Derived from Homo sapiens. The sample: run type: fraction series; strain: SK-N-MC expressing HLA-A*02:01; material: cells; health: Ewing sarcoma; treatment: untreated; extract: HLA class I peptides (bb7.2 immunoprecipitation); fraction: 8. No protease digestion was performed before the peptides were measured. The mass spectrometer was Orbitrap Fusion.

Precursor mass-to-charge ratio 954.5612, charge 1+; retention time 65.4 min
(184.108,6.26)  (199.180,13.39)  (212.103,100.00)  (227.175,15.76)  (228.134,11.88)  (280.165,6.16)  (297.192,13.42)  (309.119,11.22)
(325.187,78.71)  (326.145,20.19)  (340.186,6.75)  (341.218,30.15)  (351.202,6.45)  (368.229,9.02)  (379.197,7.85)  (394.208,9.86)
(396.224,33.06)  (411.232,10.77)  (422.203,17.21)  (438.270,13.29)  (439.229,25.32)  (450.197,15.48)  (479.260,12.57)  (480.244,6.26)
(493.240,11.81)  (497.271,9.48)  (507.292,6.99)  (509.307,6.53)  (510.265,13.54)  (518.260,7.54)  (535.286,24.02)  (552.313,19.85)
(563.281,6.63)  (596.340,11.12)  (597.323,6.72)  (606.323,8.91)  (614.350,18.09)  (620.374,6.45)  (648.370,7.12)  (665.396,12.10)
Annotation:
614.350 y6
227.175 b2
341.218 b3
438.270 b4
552.313 b5
665.396 b6
596.340 y6-H2O
597.323 y6-NH3
535.286 b5-NH3
648.370 b6-NH3
199.180 a2
325.187 INP internal
326.145 NPN internal
396.224 PNIA internal
439.229 INPN internal
497.271 PNIAT internal
Putative peptide: LINPNIATV (prob. 0.98)
Mods: none
Theoretical neutral mass: 953.5546 Da
Explained intensity: 51%
Order not shown by the fragments: A7-V9